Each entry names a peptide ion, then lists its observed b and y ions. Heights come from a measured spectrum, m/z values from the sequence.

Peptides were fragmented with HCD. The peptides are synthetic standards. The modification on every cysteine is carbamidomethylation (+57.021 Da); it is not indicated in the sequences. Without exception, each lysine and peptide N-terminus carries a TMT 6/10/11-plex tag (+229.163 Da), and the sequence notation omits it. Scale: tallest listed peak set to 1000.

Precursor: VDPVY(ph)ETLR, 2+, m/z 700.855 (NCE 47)
  [175.119, 920] <y1>
  [288.203, 200] <y2>
  [329.239, 340] <b1>
  [389.251, 200] <y3>
  [444.266, 1000] <b2>
  [518.293, 40] <y4>
  [541.318, 180] <b3>
  [640.387, 210] <b4>
  [761.323, 20] <y5>
  [883.416, 30] <b5>
  [957.444, 170] <y7>
  [1012.459, 10] <b6>

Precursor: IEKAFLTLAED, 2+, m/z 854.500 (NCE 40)
  [134.045, 40] <y1>
  [263.087, 20] <y2>
  [334.124, 20] <y3>
  [343.254, 180] <b1>
  [472.297, 190] <b2>
  [524.334, 1000] <b5^2+>
  [580.876, 710] <b6^2+>
  [631.400, 690] <b7^2+>
  [687.942, 130] <b8^2+>
  [723.460, 50] <b9^2+>
  [787.982, 10] <b10^2+>
  [829.555, 70] <b3>
  [900.592, 80] <b4>
  [1047.660, 70] <b5>
  [1160.744, 30] <b6>
  [1261.792, 20] <b7>

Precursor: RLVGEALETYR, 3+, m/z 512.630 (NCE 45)
  [175.119, 1000] <y1>
  [193.639, 490] <b1^2+>
  [250.181, 70] <b2^2+>
  [299.716, 30] <b3^2+>
  [328.226, 100] <b4^2+>
  [338.182, 210] <y2>
  [386.271, 120] <b1>
  [392.748, 910] <b5^2+>
  [428.266, 680] <b6^2+>
  [439.230, 580] <y3>
  [484.808, 390] <b7^2+>
  [499.355, 30] <b2>
  [549.329, 390] <b8^2+>
  [568.273, 540] <y4>
  [598.424, 20] <b3>
  [599.853, 40] <b9^2+>
  [655.445, 50] <b4>
  [681.357, 290] <y5>
  [752.394, 250] <y6>
  [784.488, 290] <b5>
  [855.525, 200] <b6>
  [881.436, 40] <y7>
  [938.458, 150] <y8>
  [968.609, 40] <b7>
  [1037.526, 50] <y9>
  [1097.652, 30] <b8>
  [1150.610, 30] <y10>

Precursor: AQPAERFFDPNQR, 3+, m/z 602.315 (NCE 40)
  [175.119, 180] <y1>
  [301.207, 120] <b1>
  [303.178, 40] <y2>
  [417.220, 10] <y3>
  [429.266, 300] <b2>
  [441.753, 80] <b6^2+>
  [514.273, 1000] <y4>
  [515.288, 220] <b7^2+>
  [526.319, 10] <b3>
  [540.273, 20] <y8^2+>
  [588.822, 30] <b8^2+>
  [597.356, 90] <b4>
  [629.300, 20] <y5>
  [646.335, 490] <b9^2+>
  [688.839, 10] <y11^2+>
  [726.398, 60] <b5>
  [751.883, 30] <b11^2+>
  [752.868, 10] <y12^2+>
  [776.369, 30] <y6>
  [923.437, 40] <y7>

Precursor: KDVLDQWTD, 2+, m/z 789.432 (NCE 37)
  [134.045, 10] <y1>
  [235.092, 60] <y2>
  [457.807, 90] <b4^2+>
  [515.321, 1000] <b5^2+>
  [579.350, 290] <b6^2+>
  [587.428, 40] <b1>
  [672.390, 30] <b7^2+>
  [702.455, 110] <b2>
  [801.523, 40] <b3>
  [914.608, 20] <b4>
  [1029.635, 120] <b5>
  [1157.693, 50] <b6>

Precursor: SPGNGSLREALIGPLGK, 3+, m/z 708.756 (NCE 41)
  [317.202, 1000] <b1>
  [322.221, 80] <y4^2+>
  [376.276, 540] <y1>
  [433.297, 750] <y2>
  [499.783, 140] <b8^2+>
  [546.381, 220] <y3>
  [564.304, 80] <b9^2+>
  [585.319, 100] <b4>
  [599.823, 140] <b10^2+>
  [641.906, 30] <y10^2+>
  [643.434, 390] <y4>
  [656.365, 200] <b11^2+>
  [698.448, 40] <y11^2+>
  [700.456, 990] <y5>
  [712.907, 70] <b12^2+>
  [729.373, 260] <b6>
  [741.417, 150] <b13^2+>
  [770.475, 40] <y13^2+>
  [789.944, 60] <b14^2+>
  [813.540, 290] <y6>
  [842.457, 130] <b7>
  [874.996, 50] <b16^2+>
  [904.533, 580] <y16^2+>
  [926.624, 90] <y7>
  [997.661, 70] <y8>

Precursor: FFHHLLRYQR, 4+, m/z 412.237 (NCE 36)
  [175.119, 320] <y1>
  [303.178, 70] <y2>
  [311.675, 30] <y4^2+>
  [329.195, 280] <y7^3+>
  [368.217, 220] <y5^2+>
  [374.881, 50] <y8^3+>
  [377.239, 1000] <b1>
  [399.716, 80] <b4^2+>
  [424.759, 790] <y6^2+>
  [456.258, 30] <b5^2+>
  [466.241, 180] <y3>
  [493.288, 680] <y7^2+>
  [524.307, 760] <b2>
  [561.818, 90] <y8^2+>
  [622.342, 10] <y4>
  [635.352, 60] <y9^2+>
  [661.366, 270] <b3>
  [735.426, 20] <y5>
  [848.510, 20] <y6>